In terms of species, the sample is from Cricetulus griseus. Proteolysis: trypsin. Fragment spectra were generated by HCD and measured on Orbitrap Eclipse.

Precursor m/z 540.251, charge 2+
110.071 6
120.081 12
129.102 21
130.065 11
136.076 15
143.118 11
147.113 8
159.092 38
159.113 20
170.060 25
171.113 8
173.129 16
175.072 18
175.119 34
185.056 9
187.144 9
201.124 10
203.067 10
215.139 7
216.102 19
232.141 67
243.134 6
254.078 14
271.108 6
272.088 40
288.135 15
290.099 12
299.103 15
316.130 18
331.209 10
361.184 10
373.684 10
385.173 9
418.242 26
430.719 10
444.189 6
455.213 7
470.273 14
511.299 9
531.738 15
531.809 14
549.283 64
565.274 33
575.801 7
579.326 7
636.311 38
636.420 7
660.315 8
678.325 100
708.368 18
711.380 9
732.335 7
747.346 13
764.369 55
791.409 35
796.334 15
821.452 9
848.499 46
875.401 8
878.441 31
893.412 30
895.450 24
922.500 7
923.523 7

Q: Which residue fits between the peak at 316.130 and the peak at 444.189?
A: Spacing 128.059 -> glutamine (Q), residue mass 128.059.

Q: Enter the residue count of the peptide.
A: It contains 9 residues.

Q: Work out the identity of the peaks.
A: imm F 120.081, imm W 159.092, y1+ 175.119, a2+ 288.135, b2+ 316.130, y3+ 361.184, y7-H2O++ 373.684, b3+ 444.189, parent-NH3++ 531.738, y5+ 565.274, y6+ 636.311, y7-NH3+ 747.346, y7+ 764.369, y8-H2O+ 875.401, y8+ 893.412

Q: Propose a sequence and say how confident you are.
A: WEQAGFADR (prob. 0.99)